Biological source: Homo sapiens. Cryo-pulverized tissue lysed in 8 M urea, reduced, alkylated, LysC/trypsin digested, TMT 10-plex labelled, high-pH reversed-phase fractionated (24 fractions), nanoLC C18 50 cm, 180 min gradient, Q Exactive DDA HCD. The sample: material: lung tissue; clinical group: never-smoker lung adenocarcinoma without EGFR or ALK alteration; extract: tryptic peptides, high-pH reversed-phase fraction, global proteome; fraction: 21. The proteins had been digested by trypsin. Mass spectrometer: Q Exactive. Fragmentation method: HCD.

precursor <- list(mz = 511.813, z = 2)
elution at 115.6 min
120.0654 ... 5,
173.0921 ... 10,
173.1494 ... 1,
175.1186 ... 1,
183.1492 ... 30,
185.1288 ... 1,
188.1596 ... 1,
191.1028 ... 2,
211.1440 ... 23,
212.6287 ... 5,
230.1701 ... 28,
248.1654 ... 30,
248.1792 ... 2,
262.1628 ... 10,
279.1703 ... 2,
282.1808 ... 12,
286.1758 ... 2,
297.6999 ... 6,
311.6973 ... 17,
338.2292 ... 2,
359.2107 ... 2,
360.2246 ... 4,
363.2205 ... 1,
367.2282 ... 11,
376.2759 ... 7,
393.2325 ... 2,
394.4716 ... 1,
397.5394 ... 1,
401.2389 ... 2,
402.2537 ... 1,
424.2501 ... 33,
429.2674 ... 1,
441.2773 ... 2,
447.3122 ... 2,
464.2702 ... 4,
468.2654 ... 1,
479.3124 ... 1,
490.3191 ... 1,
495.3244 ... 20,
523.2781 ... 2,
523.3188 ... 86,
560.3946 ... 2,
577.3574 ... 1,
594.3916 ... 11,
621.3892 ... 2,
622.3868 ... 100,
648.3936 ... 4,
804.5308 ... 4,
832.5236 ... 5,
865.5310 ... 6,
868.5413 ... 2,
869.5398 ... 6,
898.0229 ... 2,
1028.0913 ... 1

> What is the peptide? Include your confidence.
[+229.1629]-HGVVPLAT
Match probability: 99%
Runners-up: none in contention

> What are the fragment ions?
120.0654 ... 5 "y1",
173.0921 ... 10 "y2-H2O",
173.1494 ... 1 "?",
175.1186 ... 1 "?",
183.1492 ... 30 "int(PL-CO)",
185.1288 ... 1 "int(LA)",
188.1596 ... 1 "?",
191.1028 ... 2 "y2",
211.1440 ... 23 "int(PL)",
212.6287 ... 5 "?",
230.1701 ... 28 "intact tag",
248.1654 ... 30 "?",
248.1792 ... 2 "?",
262.1628 ... 10 "?",
279.1703 ... 2 "?",
282.1808 ... 12 "int(PLA)",
286.1758 ... 2 "y3-H2O",
297.6999 ... 6 "?",
311.6973 ... 17 "b4 2+",
338.2292 ... 2 "?",
359.2107 ... 2 "?",
360.2246 ... 4 "b5 2+",
363.2205 ... 1 "?",
367.2282 ... 11 "b1",
376.2759 ... 7 "?",
393.2325 ... 2 "?",
394.4716 ... 1 "?",
397.5394 ... 1 "?",
401.2389 ... 2 "y4",
402.2537 ... 1 "?",
424.2501 ... 33 "b2",
429.2674 ... 1 "?",
441.2773 ... 2 "?",
447.3122 ... 2 "?",
464.2702 ... 4 "?",
468.2654 ... 1 "?",
479.3124 ... 1 "?",
490.3191 ... 1 "?",
495.3244 ... 20 "a3",
523.2781 ... 2 "?",
523.3188 ... 86 "b3",
560.3946 ... 2 "?",
577.3574 ... 1 "?",
594.3916 ... 11 "a4",
621.3892 ... 2 "?",
622.3868 ... 100 "b4",
648.3936 ... 4 "?",
804.5308 ... 4 "a6",
832.5236 ... 5 "b6",
865.5310 ... 6 "?",
868.5413 ... 2 "?",
869.5398 ... 6 "?",
898.0229 ... 2 "?",
1028.0913 ... 1 "?"